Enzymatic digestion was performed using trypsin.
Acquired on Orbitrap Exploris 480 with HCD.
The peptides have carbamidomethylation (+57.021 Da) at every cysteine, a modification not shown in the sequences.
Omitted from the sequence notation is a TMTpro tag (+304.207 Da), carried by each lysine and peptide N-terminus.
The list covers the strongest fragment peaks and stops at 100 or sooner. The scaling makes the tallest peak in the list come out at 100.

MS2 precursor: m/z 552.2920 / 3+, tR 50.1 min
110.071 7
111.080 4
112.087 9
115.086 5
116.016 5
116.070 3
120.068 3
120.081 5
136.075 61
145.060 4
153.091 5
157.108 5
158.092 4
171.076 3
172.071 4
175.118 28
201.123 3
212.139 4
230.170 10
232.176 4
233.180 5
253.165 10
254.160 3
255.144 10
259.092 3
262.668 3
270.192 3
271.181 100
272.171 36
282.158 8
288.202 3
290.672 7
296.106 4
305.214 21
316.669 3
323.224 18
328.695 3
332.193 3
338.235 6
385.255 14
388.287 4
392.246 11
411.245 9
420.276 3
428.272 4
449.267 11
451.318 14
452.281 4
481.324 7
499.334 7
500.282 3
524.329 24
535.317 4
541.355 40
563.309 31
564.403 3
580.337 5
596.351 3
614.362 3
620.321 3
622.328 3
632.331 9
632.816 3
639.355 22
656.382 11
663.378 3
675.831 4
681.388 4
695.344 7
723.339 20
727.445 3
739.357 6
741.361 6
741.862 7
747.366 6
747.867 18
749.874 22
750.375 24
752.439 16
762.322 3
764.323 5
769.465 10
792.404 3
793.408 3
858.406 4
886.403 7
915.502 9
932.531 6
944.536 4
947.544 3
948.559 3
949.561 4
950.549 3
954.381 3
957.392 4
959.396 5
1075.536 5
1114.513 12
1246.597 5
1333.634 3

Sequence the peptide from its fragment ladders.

Precursor m/z 552.2920, charge 3+, neutral mass 1653.854 Da.

In the y series, reading runs from the C-terminus and begins at water plus a proton (19.018):
y1 175.118: +156.100 = R
y2 272.171: +97.053 = P
y3 428.272: +156.101 = R
y4 541.355: +113.083 = L/I
y5 656.382: +115.027 = D
y6 769.465: +113.083 = L/I
y7 932.531: +163.066 = Y
Difference between MH+ and the last y ion: 722.33 = an unassigned stretch

b-ion series, N-terminus onward, starting at 1.007 (a proton):
b1 392.246: +391.239 = S with the terminal +304.21
b2 449.267: +57.021 = G
b3 563.309: +114.042 = N
b4 723.339: +160.030 = C(+57.02)
b5 886.403: +163.064 = Y
b7 1114.513: +228.110 = possibly D + L/I, or E + V, or M + P

The spectrum is assigned to SGNCYLDIRPR, calculated mass 1653.858 Da. The ladders do not distinguish L from I.

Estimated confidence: high
Peak annotations: 112.087 (imm. R-NH3), 136.075 (imm. Y), 157.108 (y_1-H2O), 158.092 (y_1-NH3), 172.071 (int GN), 175.118 (y_1), 254.160 (y_2-H2O), 255.144 (y_2-NH3), 262.668 (y_4-NH3^2), 270.192 (int IR), 271.181 (y_4^2), 272.171 (y_2), 305.214 (intact tag), 328.695 (y_5^2), 392.246 (b_1), 411.245 (y_3-NH3), 428.272 (y_3), 449.267 (b_2), 524.329 (y_4-NH3), 535.317 (a_3), 541.355 (y_4), 563.309 (b_3), 639.355 (y_5-NH3), 656.382 (y_5), 695.344 (a_4), 723.339 (b_4), 752.439 (y_6-NH3), 769.465 (y_6), 858.406 (a_5), 886.403 (b_5), 915.502 (y_7-NH3), 932.531 (y_7), 1075.536 (y_8-NH3), 1114.513 (b_7), 1246.597 (y_10-NH3)